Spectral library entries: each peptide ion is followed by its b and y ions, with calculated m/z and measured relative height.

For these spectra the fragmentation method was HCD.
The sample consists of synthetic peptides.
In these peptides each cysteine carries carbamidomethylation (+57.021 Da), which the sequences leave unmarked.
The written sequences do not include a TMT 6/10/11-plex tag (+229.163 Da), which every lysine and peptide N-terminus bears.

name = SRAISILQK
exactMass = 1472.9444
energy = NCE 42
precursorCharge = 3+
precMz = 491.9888
Mass & Intensity (%) & ion \\
237.155 & 40.0 & b2^2 \\
252.671 & 2.0 & y2^2 \\
272.674 & 16.0 & b3^2 \\
317.202 & 5.0 & b1 \\
329.216 & 6.0 & b4^2 \\
372.732 & 55.0 & b5^2 \\
376.276 & 100.0 & y1 \\
429.274 & 31.0 & b6^2 \\
473.303 & 9.0 & b2 \\
485.816 & 27.0 & b7^2 \\
504.334 & 95.0 & y2 \\
544.340 & 8.0 & b3 \\
549.845 & 11.0 & b8^2 \\
617.418 & 70.0 & y3 \\
657.424 & 5.0 & b4 \\
730.502 & 9.0 & y4 \\
744.457 & 23.0 & b5 \\
817.534 & 13.0 & y5 \\
857.541 & 17.0 & b6 \\
930.619 & 2.0 & y6 \\
970.625 & 11.0 & b7 \\
1001.656 & 2.0 & y7 \\
1098.683 & 4.0 & b8 \\

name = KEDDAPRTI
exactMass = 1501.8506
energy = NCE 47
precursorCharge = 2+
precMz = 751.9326
Mass & Intensity (%) & ion \\
132.102 & 2.0 & y1 \\
233.150 & 5.0 & y2 \\
389.251 & 5.0 & y3 \\
473.766 & 68.0 & b4^2 \\
486.303 & 21.0 & y4 \\
509.284 & 7.0 & b5^2 \\
557.341 & 100.0 & y5 \\
557.811 & 3.0 & b6^2 \\
587.428 & 11.0 & b1 \\
635.861 & 3.0 & b7^2 \\
672.367 & 24.0 & y6 \\
716.471 & 5.0 & b2 \\
787.394 & 4.0 & y7 \\
831.498 & 21.0 & b3 \\
946.525 & 41.0 & b4 \\
1017.562 & 4.0 & b5 \\

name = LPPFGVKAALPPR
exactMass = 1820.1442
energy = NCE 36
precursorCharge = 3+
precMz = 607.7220
Mass & Intensity (%) & ion \\
175.119 & 9.0 & y1 \\
272.172 & 1.0 & y2 \\
343.254 & 44.0 & b1 \\
369.224 & 9.0 & y3 \\
440.307 & 2.0 & b2 \\
482.309 & 2.0 & y4 \\
491.324 & 3.0 & y7^2 \\
540.858 & 2.0 & y8^2 \\
553.346 & 3.0 & y5 \\
569.369 & 4.0 & y9^2 \\
599.392 & 4.0 & b7^2 \\
624.383 & 4.0 & y6 \\
634.910 & 3.0 & b8^2 \\
642.903 & 4.0 & y10^2 \\
670.429 & 12.0 & b9^2 \\
684.428 & 1.0 & b4 \\
691.430 & 20.0 & y11^2 \\
726.971 & 14.0 & b10^2 \\
739.956 & 100.0 & y12^2 \\
741.450 & 3.0 & b5 \\
840.518 & 1.0 & b6 \\
981.641 & 2.0 & y7 \\
1137.731 & 2.0 & y9 \\
1284.799 & 1.0 & y10 \\
1381.852 & 2.0 & y11 \\

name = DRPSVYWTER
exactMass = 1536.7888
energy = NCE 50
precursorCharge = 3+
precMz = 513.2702
Mass & Intensity (%) & ion \\
175.119 & 100.0 & y1 \\
251.153 & 9.0 & b2^2 \\
299.679 & 11.0 & b3^2 \\
304.162 & 11.0 & y2 \\
343.195 & 12.0 & b4^2 \\
345.197 & 35.0 & b1 \\
392.729 & 8.0 & b5^2 \\
405.209 & 19.0 & y3 \\
474.261 & 9.0 & b6^2 \\
501.298 & 6.0 & b2 \\
567.301 & 1.0 & b7^2 \\
591.289 & 19.0 & y4 \\
685.383 & 3.0 & b4 \\
754.352 & 15.0 & y5 \\
784.451 & 5.0 & b5 \\
853.420 & 4.0 & y6 \\
940.452 & 7.0 & y7 \\
947.515 & 4.0 & b6 \\
1037.505 & 7.0 & y8 \\

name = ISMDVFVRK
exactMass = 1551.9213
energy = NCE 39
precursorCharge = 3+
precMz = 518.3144
Mass & Intensity (%) & ion \\
266.692 & 1.0 & y2^2 \\
316.226 & 2.0 & y3^2 \\
343.254 & 13.0 & b1 \\
376.276 & 23.0 & y1 \\
389.760 & 3.0 & y4^2 \\
430.286 & 10.0 & b2 \\
439.295 & 100.0 & y5^2 \\
496.808 & 2.0 & y6^2 \\
532.377 & 1.0 & y2 \\
561.327 & 6.0 & b3 \\
562.328 & 4.0 & y7^2 \\
589.334 & 2.0 & b8^2 \\
605.844 & 12.0 & y8^2 \\
676.354 & 67.0 & b4 \\
775.422 & 13.0 & b5 \\
922.491 & 5.0 & b6 \\
1021.559 & 1.0 & b7 \\
1210.682 & 1.0 & y8 \\

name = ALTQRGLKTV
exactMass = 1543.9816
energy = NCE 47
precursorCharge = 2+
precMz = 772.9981
Mass & Intensity (%) & ion \\
301.207 & 100.0 & b1 \\
414.291 & 55.0 & b2 \\
515.339 & 33.0 & b3 \\
576.392 & 12.0 & y3 \\
643.398 & 19.0 & b4 \\
689.476 & 4.0 & y4 \\
746.497 & 15.0 & y5 \\
799.499 & 7.0 & b5 \\
856.520 & 2.0 & b6 \\
902.598 & 2.0 & y6 \\
969.604 & 6.0 & b7 \\
1030.657 & 2.0 & y7 \\
1244.789 & 6.0 & y9 \\

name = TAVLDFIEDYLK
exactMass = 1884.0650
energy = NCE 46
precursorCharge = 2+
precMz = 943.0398
Mass & Intensity (%) & ion \\
331.218 & 64.0 & b1 \\
376.276 & 40.0 & y1 \\
402.255 & 100.0 & b2 \\
489.360 & 14.0 & y2 \\
501.323 & 53.0 & b3 \\
614.407 & 14.0 & b4 \\
652.423 & 16.0 & y3 \\
729.434 & 67.0 & b5 \\
767.450 & 4.0 & y4 \\
876.503 & 10.0 & b6 \\
896.493 & 2.0 & y5 \\
989.587 & 2.0 & b7 \\
1118.630 & 1.0 & b8 \\
1233.656 & 2.0 & b9 \\

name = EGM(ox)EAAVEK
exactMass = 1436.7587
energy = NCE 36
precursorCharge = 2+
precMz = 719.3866
Mass & Intensity (%) & ion \\
359.213 & 75.0 & b1 \\
376.276 & 100.0 & y1 \\
416.234 & 24.0 & b2 \\
505.318 & 71.0 & y2 \\
563.270 & 11.0 & b3 \\
604.387 & 44.0 & y3 \\
675.424 & 62.0 & y4 \\
692.312 & 20.0 & b4 \\
746.461 & 65.0 & y5 \\
763.349 & 16.0 & b5 \\
834.386 & 22.0 & b6 \\
875.504 & 30.0 & y6 \\
933.455 & 17.0 & b7 \\
1062.497 & 18.0 & b8 \\
1079.560 & 14.0 & y8 \\

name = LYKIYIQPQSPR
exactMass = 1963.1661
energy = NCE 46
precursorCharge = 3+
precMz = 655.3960
Mass & Intensity (%) & ion \\
175.119 & 34.0 & y1 \\
272.172 & 37.0 & y2 \\
343.254 & 63.0 & b1 \\
359.204 & 18.0 & y3 \\
432.291 & 73.0 & b3^2 \\
487.262 & 10.0 & y4 \\
488.833 & 81.0 & b4^2 \\
506.318 & 37.0 & b2 \\
570.365 & 100.0 & b5^2 \\
584.315 & 60.0 & y5 \\
626.907 & 25.0 & b6^2 \\
690.936 & 14.0 & b7^2 \\
712.374 & 19.0 & y6 \\
729.935 & 3.0 & y10^2 \\
811.467 & 3.0 & y11^2 \\
825.458 & 27.0 & y7 \\
863.576 & 14.0 & b3 \\
976.660 & 9.0 & b4 \\
988.521 & 30.0 & y8 \\
1101.605 & 26.0 & y9 \\
1139.723 & 9.0 & b5 \\

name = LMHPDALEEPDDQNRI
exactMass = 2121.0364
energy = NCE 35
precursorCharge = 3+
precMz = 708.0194
Mass & Intensity (%) & ion \\
288.203 & 2.0 & y2 \\
306.180 & 10.0 & b3^2 \\
343.254 & 11.0 & b1 \\
402.246 & 3.0 & y3 \\
412.220 & 100.0 & b5^2 \\
429.209 & 8.0 & y7^2 \\
447.739 & 68.0 & b6^2 \\
474.295 & 37.0 & b2 \\
504.281 & 16.0 & b7^2 \\
530.305 & 19.0 & y4 \\
568.802 & 15.0 & b8^2 \\
611.354 & 53.0 & b3 \\
633.323 & 6.0 & b9^2 \\
645.331 & 18.0 & y5 \\
760.358 & 6.0 & y6 \\
823.433 & 4.0 & b5 \\
857.411 & 44.0 & y7 \\
894.471 & 3.0 & b6 \\
986.454 & 11.0 & y8 \\
1007.555 & 1.0 & b7 \\
1115.496 & 12.0 & y9 \\
1136.597 & 2.0 & b8 \\
1228.580 & 4.0 & y10 \\
1265.640 & 1.0 & b9 \\
1299.618 & 4.0 & y11 \\